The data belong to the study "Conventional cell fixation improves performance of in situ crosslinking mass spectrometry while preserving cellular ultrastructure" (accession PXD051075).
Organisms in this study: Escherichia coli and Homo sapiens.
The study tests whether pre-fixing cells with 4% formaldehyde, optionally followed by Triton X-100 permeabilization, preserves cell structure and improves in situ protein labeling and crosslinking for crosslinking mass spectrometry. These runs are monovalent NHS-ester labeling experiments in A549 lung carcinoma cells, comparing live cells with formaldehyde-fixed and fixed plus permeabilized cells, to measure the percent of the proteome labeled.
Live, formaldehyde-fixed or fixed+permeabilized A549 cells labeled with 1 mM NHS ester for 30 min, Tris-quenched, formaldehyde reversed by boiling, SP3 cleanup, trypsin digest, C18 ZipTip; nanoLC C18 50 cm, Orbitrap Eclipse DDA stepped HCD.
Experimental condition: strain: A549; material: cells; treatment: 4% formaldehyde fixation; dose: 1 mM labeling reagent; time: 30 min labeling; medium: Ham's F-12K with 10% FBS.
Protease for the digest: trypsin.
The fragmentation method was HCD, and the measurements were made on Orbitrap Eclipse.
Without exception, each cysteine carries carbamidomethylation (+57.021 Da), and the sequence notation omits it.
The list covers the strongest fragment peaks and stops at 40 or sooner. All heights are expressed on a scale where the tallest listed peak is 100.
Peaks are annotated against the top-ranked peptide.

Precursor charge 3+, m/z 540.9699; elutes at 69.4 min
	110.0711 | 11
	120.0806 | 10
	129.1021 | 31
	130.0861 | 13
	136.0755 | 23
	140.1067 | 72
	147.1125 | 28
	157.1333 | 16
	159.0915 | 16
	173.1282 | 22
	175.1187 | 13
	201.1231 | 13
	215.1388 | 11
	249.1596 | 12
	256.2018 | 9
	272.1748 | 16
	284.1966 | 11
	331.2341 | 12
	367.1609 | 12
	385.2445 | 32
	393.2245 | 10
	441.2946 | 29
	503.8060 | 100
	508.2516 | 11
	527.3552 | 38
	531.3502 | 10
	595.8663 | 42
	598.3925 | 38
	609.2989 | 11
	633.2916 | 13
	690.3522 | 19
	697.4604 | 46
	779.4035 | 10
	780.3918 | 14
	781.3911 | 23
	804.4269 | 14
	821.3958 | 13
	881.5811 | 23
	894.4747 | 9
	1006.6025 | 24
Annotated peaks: 147.1125 y_1, 331.2341 y_2, 531.3502 y_4, 1006.6025 y_9, 503.8060 y_9 2+, 595.8663 y_10 2+, 129.1021 y_1-H2O, 130.0861 y_1-NH3, 385.2445 internal TVK(prop), 110.0711 immonium H
Candidate: EDSVK(prop)PGAHLTVK(prop)K (40%); or other (60%)